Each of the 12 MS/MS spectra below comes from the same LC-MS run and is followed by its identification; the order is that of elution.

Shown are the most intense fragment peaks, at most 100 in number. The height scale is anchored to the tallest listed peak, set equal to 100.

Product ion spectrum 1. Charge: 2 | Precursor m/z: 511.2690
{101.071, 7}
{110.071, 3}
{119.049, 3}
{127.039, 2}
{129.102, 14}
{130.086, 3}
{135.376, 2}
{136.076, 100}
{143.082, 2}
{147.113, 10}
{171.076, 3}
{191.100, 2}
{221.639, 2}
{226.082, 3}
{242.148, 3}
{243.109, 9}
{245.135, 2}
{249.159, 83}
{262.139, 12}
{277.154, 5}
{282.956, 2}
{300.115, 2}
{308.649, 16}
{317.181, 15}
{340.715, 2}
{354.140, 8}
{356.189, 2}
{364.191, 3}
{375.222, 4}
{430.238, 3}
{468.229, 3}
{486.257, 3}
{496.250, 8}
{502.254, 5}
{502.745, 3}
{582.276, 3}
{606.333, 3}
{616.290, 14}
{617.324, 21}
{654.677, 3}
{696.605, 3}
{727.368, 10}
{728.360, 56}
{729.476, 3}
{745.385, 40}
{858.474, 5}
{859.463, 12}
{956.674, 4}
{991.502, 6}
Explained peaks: y(1) 147.11; y(2) 262.14; y(3) 375.22; y(5) 617.32; y(6) 745.39; y(7) 858.47; b(2) 277.15; y(1)-H2O 129.10; y(1)-NH3 130.09; y(4)-NH3 486.26; y(6)-H2O 727.37; y(6)-NH3 728.36; y(6)-H2O^2 364.19; a(2) 249.16; IQ internal 242.15; QN internal 243.11; IQN internal 356.19; Q immonium 101.07; Y immonium 136.08
Sequence: YIQNQLDK
Confidence: near certain
Could also be: none in contention

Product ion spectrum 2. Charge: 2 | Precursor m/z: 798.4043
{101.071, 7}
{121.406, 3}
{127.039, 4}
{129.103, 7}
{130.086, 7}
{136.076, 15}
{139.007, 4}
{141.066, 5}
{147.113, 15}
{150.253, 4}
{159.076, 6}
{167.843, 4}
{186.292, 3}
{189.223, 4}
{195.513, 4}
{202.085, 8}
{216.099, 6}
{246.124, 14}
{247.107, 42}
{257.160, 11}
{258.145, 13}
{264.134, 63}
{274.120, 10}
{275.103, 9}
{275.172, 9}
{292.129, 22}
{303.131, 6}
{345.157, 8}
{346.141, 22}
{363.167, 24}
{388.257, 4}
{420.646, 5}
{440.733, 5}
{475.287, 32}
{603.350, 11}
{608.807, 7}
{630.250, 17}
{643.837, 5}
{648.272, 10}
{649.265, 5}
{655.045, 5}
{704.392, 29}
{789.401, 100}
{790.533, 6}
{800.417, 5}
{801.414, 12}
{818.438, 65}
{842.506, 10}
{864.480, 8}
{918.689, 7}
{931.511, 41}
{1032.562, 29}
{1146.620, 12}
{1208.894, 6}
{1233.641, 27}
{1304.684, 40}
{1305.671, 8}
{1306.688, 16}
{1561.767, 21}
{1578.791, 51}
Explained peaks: y(1) 147.11; y(2) 275.17; y(3) 388.26; y(4) 475.29; y(5) 603.35; y(6) 704.39; y(7) 818.44; y(8) 931.51; y(9) 1032.56; y(10) 1146.62; y(11) 1233.64; y(12) 1304.68; b(2) 292.13; b(3) 363.17; y(1)-H2O 129.10; y(1)-NH3 130.09; y(2)-H2O 257.16; y(2)-NH3 258.15; y(7)-H2O 800.42; y(7)-NH3 801.41; y(11)-NH3^2 608.81; y(12)-H2O^2 643.84; b(2)-H2O 274.12; b(2)-NH3 275.10; b(3)-H2O 345.16; b(3)-NH3 346.14; b(6)-NH3 648.27; a(1) 101.07; a(2) 264.13; precursor-H2O^2 789.40; AS-H2O internal 141.07; AS internal 159.08; NT internal 216.10; SNT internal 303.13; Y immonium 136.08
Sequence: QYASNTLNTQSLQK
Confidence: near certain
Could also be: none in contention

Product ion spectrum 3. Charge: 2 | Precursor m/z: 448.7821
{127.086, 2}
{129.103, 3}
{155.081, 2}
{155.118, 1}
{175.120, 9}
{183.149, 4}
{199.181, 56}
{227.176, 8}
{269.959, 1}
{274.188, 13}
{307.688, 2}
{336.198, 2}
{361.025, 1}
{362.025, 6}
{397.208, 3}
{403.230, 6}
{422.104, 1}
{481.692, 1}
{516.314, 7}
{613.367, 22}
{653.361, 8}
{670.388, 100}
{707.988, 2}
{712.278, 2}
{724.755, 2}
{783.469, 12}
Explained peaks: y(1) 175.12; y(2) 274.19; y(3) 403.23; y(4) 516.31; y(5) 613.37; y(6) 670.39; y(7) 783.47; b(2) 227.18; y(6)-NH3 653.36; a(2) 199.18; GP-CO internal 127.09; GP internal 155.08; GPIE internal 397.21
Sequence: IIGPIEVR
Confidence: near certain
Could also be: none in contention

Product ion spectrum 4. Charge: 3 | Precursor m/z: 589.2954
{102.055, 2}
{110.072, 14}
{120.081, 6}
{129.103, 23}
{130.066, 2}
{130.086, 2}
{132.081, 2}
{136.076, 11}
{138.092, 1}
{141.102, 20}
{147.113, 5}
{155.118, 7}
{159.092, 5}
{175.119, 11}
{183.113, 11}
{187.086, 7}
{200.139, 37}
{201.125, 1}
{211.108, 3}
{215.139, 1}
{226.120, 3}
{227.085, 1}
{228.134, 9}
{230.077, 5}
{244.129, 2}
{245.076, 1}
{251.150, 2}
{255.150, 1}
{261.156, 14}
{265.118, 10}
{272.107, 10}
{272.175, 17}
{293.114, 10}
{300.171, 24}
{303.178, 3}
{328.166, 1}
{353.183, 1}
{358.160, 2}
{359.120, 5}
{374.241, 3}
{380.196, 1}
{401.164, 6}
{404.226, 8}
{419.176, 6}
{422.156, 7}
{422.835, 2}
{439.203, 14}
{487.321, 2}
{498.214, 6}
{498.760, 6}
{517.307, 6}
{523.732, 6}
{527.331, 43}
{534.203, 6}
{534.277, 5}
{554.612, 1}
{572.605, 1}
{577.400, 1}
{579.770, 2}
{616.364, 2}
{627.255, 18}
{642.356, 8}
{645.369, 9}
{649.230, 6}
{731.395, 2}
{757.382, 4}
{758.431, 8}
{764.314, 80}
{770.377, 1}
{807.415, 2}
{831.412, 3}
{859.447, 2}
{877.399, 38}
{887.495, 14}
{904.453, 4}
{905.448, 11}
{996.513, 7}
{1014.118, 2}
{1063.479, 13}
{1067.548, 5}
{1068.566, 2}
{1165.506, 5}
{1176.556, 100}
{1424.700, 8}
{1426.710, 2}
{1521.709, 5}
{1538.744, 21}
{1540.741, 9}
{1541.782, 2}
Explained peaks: y(1) 147.11; y(2) 261.16; y(3) 374.24; y(4) 487.32; y(5) 616.36; y(6) 731.40; y(7) 859.45; y(8) 996.51; y(8)^2 498.76; y(9) 1067.55; y(9)^2 534.28; y(12) 1424.70; y(13) 1538.74; b(2) 228.13; b(7) 770.38; y(1)-H2O 129.10; y(1)-NH3 130.09; y(2)-NH3 244.13; y(5)-NH3^2 300.17; y(13)-NH3 1521.71; b(2)-NH3 211.11; a(2) 200.14; DEI internal 358.16; NDE internal 359.12; E immonium 102.06; H immonium 110.07
Sequence: NLNDEIAHQDELINK
Confidence: near certain
Could also be: none in contention

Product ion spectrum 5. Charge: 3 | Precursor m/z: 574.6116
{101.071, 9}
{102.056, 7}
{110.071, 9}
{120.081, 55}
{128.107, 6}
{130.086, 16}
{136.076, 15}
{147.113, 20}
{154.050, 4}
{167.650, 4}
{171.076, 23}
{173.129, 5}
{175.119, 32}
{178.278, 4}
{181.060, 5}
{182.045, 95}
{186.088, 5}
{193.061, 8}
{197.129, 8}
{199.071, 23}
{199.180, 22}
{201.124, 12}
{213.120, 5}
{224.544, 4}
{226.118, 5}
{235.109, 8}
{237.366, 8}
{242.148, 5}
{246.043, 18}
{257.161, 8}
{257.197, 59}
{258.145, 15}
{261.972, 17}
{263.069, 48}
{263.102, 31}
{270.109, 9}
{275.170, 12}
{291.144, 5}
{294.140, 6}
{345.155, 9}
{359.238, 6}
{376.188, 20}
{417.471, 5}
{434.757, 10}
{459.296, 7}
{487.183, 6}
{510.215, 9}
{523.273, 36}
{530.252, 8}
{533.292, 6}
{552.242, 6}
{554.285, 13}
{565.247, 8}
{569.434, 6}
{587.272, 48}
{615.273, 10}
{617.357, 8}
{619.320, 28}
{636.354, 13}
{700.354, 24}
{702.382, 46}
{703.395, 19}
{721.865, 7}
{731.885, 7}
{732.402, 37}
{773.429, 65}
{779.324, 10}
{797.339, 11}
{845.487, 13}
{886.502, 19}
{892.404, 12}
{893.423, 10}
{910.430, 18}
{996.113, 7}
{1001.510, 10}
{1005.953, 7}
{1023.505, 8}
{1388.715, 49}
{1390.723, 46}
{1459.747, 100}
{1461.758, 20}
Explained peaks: y(1) 147.11; y(2) 275.17; y(4) 459.30; y(5) 619.32; y(6) 732.40; y(7) 845.49; y(12) 1388.72; y(13) 1459.75; b(2) 263.07; y(1)-NH3 130.09; y(2)-H2O 257.16; y(2)-NH3 258.15; y(13)-NH3^2 721.87; b(2)-CH4SO 199.07; b(3)-CH4SO 270.11; IC[+57.0215]A internal 345.16; Q immonium 101.07
Sequence: DM[+15.9949]AGQDDKLIC[+57.0215]ALQK
Confidence: near certain
Could also be: none in contention
Probable second peptide in the scan: FDLATNQLAR (2+), giving y(1) 175.12; b(2) 263.10; y(3) 359.24; b(3) 376.19; y(6) 702.38; y(7) 773.43; y(8) 886.50

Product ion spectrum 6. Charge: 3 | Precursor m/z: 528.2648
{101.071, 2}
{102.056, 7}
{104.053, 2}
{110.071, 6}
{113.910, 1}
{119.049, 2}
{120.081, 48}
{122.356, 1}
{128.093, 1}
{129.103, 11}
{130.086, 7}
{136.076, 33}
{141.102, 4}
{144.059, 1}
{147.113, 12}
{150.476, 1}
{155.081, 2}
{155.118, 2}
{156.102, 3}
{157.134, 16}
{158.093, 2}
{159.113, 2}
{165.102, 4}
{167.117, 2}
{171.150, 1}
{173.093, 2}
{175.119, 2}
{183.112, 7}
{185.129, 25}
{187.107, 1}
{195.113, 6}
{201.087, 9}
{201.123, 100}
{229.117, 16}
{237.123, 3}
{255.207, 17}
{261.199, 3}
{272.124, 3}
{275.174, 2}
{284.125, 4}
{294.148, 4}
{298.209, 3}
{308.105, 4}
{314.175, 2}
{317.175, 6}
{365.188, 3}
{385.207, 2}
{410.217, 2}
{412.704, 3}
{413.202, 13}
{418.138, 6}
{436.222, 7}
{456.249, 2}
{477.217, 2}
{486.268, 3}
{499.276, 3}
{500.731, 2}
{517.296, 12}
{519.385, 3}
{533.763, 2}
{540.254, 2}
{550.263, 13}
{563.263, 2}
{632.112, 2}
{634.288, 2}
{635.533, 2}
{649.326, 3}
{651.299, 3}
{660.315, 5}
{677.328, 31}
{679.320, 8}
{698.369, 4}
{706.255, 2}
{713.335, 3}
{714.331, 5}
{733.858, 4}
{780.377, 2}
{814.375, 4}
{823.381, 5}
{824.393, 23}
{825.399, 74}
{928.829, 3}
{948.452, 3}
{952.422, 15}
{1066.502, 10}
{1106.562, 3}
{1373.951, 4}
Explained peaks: y(1) 147.11; y(2) 294.15; y(3) 365.19; y(4) 436.22; y(5) 550.26; y(6) 713.34; y(7) 814.38; b(2) 185.13; b(3) 298.21; b(7) 698.37; y(1)-H2O 129.10; y(1)-NH3 130.09; y(5)-CH4SO 486.27; y(6)-CH4SO 649.33; y(12)-H2O^2 634.29; b(2)-H2O 167.12; a(2) 157.13; AEA internal 272.12; ALAE internal 385.21; E immonium 102.06; M immonium 104.05; Y immonium 136.08
Sequence: LALAEAEATYNAAM[+15.9949]K
Confidence: near certain
Could also be: none in contention

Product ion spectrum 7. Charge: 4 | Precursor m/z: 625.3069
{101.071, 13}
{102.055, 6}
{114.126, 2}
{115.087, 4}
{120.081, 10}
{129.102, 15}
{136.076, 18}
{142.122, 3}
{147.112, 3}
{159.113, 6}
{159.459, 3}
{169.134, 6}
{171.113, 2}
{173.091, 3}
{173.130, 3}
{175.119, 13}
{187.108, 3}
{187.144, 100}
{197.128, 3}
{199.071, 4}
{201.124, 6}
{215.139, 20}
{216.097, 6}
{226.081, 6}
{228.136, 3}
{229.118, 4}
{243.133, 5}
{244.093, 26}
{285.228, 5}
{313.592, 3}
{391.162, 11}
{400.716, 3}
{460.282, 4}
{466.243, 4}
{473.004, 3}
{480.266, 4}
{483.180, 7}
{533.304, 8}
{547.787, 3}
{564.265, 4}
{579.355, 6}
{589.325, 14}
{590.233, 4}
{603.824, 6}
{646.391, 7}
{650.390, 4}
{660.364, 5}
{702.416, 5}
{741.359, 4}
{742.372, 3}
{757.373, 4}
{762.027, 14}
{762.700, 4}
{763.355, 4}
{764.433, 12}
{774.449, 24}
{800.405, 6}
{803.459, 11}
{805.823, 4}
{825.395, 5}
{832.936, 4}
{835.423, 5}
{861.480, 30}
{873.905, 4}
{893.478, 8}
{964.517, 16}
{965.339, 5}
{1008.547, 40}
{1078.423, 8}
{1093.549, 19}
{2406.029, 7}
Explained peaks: y(1) 175.12; y(4) 579.36; y(5) 650.39; y(6) 764.43; y(7) 893.48; y(8) 964.52; y(9) 1093.55; y(10)^2 603.82; y(11)^2 660.36; y(19)^3 762.03; b(2) 215.14; b(10)^2 590.23; b(2)-H2O 197.13; a(2) 187.14; M[+15.9949]DK internal 391.16; Q immonium 101.07; E immonium 102.06; Y immonium 136.08
Sequence: TIDDM[+15.9949]DKTQDLLEAENAYLKR
Confidence: near certain
Could also be: none in contention

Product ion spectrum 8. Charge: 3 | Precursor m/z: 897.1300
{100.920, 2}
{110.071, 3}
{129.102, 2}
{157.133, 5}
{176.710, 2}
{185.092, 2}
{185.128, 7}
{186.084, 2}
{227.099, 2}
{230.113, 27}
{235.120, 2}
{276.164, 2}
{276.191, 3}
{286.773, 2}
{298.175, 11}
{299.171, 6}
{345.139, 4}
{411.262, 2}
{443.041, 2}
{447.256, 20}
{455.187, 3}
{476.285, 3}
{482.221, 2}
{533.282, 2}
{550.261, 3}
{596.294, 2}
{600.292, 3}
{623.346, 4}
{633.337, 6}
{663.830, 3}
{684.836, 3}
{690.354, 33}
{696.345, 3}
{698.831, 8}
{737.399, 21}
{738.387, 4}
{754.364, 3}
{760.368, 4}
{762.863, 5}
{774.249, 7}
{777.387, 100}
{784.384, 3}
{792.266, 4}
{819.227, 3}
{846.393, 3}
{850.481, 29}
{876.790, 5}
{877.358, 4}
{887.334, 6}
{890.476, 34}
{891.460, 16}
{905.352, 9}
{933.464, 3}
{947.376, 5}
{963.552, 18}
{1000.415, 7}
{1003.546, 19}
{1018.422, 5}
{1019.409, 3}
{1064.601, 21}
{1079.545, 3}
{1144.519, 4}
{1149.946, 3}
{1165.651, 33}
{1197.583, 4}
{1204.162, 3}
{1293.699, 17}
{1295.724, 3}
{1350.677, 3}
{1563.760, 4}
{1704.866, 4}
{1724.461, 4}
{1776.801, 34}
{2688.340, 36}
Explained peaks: y(2) 276.16; y(4) 476.29; y(5) 623.35; y(6) 737.40; y(7) 850.48; y(8) 963.55; y(9) 1064.60; y(10) 1165.65; y(11) 1293.70; y(16)^2 933.46; b(2) 185.13; b(3) 299.17; b(5) 533.28; b(6) 696.35; b(10) 1197.58; b(12)^2 698.83; b(13)^2 762.86; y(13)-NH3^2 738.39; b(13)-NH3^2 754.36; a(2) 157.13; precursor-NH3^3 891.46; H immonium 110.07
Sequence: LANPHYKPEM[+15.9949]QAQTTLINFTVTR
Confidence: near certain
Could also be: none in contention

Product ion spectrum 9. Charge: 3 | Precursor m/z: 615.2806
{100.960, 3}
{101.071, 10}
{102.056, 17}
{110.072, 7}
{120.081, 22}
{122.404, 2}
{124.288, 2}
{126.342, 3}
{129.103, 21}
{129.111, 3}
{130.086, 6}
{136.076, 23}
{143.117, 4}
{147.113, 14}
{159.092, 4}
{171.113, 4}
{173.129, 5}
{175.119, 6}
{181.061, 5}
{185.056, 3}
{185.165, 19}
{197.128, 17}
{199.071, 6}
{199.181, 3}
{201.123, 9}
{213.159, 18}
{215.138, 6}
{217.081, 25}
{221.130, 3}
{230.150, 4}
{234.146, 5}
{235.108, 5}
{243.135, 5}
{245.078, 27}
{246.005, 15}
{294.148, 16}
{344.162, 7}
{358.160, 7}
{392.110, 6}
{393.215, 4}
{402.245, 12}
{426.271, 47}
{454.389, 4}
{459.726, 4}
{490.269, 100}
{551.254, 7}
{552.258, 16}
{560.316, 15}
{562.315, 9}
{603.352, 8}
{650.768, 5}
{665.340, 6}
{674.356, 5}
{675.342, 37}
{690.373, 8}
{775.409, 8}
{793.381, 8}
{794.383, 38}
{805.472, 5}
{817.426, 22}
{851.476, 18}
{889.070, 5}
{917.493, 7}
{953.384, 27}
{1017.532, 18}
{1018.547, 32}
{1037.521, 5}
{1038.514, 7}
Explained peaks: y(1) 147.11; y(2) 294.15; y(3) 393.22; y(4) 490.27; y(5) 603.35; b(2) 245.08; b(3) 358.16; y(1)-H2O 129.10; y(1)-NH3 130.09; y(2)-CH4SO 230.15; y(4)-CH4SO 426.27; a(2) 217.08; PVM[+15.9949] internal 344.16; DEM[+15.9949] internal 392.11; E immonium 102.06; Y immonium 136.08
Sequence: DELDEM[+15.9949]YSELIPVM[+15.9949]K
Confidence: near certain
Could also be: none in contention

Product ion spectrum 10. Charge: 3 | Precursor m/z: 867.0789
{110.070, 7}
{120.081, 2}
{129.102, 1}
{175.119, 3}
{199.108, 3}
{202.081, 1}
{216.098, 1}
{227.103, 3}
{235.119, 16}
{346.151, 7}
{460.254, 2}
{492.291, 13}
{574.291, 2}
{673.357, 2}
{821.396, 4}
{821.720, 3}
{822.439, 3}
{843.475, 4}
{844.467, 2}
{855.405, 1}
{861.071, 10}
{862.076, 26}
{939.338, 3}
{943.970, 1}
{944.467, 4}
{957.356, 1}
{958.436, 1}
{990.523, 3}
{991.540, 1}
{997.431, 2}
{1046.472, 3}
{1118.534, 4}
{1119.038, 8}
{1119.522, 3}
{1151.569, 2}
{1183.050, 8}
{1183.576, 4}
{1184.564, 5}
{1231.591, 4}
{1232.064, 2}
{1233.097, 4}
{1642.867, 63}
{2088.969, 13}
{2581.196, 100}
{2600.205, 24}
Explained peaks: y(1) 175.12; y(4) 492.29; y(14) 1642.87; y(16)^2 943.97; y(19)^2 1118.53; y(20)^2 1183.05; y(21)^2 1231.59; b(2) 235.12; b(8) 957.36; b(3)-H2O 346.15; b(8)-H2O 939.34; precursor-H2O^3 861.07; PE-CO internal 199.11; PE internal 227.10; H immonium 110.07; F immonium 120.08; y(19)^2 13C 1119.04
Sequence: HPEFSDEDPAQFELPRPDIGFR
Confidence: very likely
Could also be: none in contention

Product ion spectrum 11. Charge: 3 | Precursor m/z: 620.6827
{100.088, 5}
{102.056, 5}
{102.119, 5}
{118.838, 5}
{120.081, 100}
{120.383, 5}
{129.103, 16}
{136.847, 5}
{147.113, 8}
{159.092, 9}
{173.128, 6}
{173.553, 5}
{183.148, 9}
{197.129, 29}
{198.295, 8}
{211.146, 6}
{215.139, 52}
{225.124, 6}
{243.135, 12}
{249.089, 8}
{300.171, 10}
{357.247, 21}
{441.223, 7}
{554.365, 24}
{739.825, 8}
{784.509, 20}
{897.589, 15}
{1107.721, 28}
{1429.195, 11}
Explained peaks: y(1) 147.11; y(3) 357.25; y(6) 784.51; y(7) 897.59; y(9) 1107.72; y(9)^2 554.37; b(2) 243.14; y(1)-H2O 129.10; b(2)-H2O 225.12; a(1) 102.06; a(2) 215.14; PL-CO internal 183.15; PL internal 211.15; TM[+15.9949] internal 249.09; IW internal 300.17; F immonium 120.08; W immonium 159.09
Sequence: ELFDTM[+15.9949]PLIWLKPLK
Confidence: very likely
Could also be: none in contention

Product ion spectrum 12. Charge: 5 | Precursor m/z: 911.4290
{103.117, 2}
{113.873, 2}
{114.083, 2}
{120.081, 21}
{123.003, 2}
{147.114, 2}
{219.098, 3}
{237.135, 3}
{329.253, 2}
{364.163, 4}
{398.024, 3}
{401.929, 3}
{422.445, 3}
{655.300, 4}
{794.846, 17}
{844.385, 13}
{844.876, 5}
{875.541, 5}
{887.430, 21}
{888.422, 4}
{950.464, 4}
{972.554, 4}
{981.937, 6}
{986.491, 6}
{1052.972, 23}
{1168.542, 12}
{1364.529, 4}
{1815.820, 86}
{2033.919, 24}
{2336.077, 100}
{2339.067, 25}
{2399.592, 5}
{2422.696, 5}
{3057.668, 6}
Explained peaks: y(1) 147.11; y(3) 364.16; y(9) 972.55; y(19) 2336.08; y(19)^2 1168.54; y(37)^5 888.42; b(13)^2 794.85; b(14)^2 844.39; b(15) 1815.82; b(16)^2 981.94; b(17) 2033.92; b(18)^2 1052.97; F immonium 120.08
Sequence: DEHQM[+15.9949]VDM[+15.9949]RPLGFVQFAAIPNC[+57.0215]FYWHETEPTVVLVGC[+57.0215]K
Confidence: very likely
Could also be: none in contention

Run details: Origin (species): Drosophila melanogaster. Proteins were proteolysed with trypsin. Spectra from Q Exactive.